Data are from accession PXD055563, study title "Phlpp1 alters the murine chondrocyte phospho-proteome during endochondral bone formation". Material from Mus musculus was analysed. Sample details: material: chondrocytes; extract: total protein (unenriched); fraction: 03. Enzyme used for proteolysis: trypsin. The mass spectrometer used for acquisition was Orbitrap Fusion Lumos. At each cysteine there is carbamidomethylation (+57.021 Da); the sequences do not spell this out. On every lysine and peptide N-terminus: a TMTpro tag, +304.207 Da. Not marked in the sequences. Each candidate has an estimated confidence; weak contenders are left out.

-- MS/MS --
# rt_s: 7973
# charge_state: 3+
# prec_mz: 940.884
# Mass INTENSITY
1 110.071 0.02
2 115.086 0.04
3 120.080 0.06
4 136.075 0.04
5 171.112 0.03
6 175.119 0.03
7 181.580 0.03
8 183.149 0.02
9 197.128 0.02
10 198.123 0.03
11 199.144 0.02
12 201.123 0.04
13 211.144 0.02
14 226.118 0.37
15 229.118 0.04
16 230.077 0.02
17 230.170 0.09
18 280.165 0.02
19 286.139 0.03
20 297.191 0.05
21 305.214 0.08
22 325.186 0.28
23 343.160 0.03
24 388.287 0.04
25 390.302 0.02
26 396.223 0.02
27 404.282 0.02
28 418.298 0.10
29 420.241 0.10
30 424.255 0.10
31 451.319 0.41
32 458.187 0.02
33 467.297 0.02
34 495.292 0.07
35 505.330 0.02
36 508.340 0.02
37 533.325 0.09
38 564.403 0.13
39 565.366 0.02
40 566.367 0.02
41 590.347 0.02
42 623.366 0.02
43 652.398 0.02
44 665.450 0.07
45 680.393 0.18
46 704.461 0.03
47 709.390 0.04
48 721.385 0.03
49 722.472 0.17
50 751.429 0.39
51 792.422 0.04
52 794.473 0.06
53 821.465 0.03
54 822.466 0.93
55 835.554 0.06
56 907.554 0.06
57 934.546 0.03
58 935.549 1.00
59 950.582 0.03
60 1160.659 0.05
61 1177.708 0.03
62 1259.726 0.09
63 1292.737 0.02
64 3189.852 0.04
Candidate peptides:
1. DLFAALPQVVAVDINDLGTIK: 0.99
Mods: only the fixed ones; Elemental formula: C117[13C]14H216N26[15N]4O37; Monoisotopic mass: 2819.6294 Da; Explained intensity: 86%; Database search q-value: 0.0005; Protein: Rho family-interacting cell polarization regulator 1 (Ripor1, Q68FE6); Position in protein: 289-309; Organism: Mus musculus; Precursor neutral mass: 2819.630 Da
Ion assignments: 120.080: imm. F | 171.112: internal-VA | 183.149: internal-LP-CO | 198.123: internal-PQ-CO | 199.144: internal-VV | 201.123: internal-DI-CO | 211.144: internal-LP | 226.118: internal-PQ | 229.118: internal-DI | 230.077: internal-ND | 286.139: internal-AVD | 305.214: intact tag | 325.186: internal-PQV | 343.160: internal-DIN | 420.241: b1 | 424.255: internal-PQVV | 451.319: y1 | 458.187: internal-DIND | 495.292: internal-PQVVA | 505.330: a2 | 533.325: b2 | 564.403: y2 | 652.398: a3 | 665.450: y3 | 680.393: b3 | 704.461: y4-H2O | 722.472: y4 | 751.429: b4 | 794.473: a5 | 822.466: b5 | 835.554: y5 | 907.554: a6 | 934.546: y15-H2O++ | 935.549: b6 | 950.582: y6 | 1160.659: b8 | 1177.708: y8 | 1259.726: b9 | 1292.737: y9